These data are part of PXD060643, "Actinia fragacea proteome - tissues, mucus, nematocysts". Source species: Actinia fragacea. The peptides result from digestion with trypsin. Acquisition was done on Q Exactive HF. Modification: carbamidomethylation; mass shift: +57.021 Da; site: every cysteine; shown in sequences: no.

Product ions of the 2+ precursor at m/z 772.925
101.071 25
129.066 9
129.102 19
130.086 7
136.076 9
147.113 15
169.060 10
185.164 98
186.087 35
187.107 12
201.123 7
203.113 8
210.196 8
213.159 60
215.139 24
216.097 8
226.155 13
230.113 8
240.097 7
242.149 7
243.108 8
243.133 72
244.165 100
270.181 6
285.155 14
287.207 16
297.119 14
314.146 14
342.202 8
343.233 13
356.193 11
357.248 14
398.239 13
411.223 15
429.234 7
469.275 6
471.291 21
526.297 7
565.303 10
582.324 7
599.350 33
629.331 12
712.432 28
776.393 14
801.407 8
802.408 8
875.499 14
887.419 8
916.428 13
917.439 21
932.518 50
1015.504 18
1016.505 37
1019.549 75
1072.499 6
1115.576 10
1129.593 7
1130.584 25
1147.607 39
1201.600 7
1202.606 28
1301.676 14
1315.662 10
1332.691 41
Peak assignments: 147.113 y1 +K; 244.165 y2 +P; 357.248 y3 +L; 471.291 y4 +N; 599.350 y5 +Q; 712.432 y6 +I; 875.499 y7 +Y; 932.518 y8 +G; 1019.549 y9 +S; 1147.607 y10 +Q; 1332.691 y12 +GQ; 213.159 b2 +LV; 270.181 b3 +G; 398.239 b4 +Q; 526.297 b5 +Q; 1301.676 b12; 129.102 y1-H2O; 130.086 y1-NH3; 226.155 y2-H2O; 582.324 y5-NH3; 1129.593 y10-H2O; 1130.584 y10-NH3; 565.303 y10-H2O(2+); 629.331 y11-H2O(2+); 1315.662 y12-NH3; 185.164 a2; 186.087 int(GQ); 216.097 int(QS); 242.149 int(IQ); 243.108 int(QN); 285.155 int(VGQ); 314.146 int(GQQ); 356.193 int(IQN); 469.275 int(IQNL); 101.071 imm Q; 136.076 imm Y
Suggested sequence: LVGQQSGYIQNLPK 99%
Theoretical neutral mass: 1543.8358 Da
Explained intensity: 68%
Bonds covered: 12 of 13
Precursor neutral mass: 1543.835 Da
Residues whose order the peaks leave open: L1-V2
Looks chimeric with: LEVSVVDEQNSPVK (2+), giving 243.133 b2; 342.202 b3; 343.233 y3; 429.234 b4; 801.407 y7; 916.428 y8; 1015.504 y9; 1201.600 y11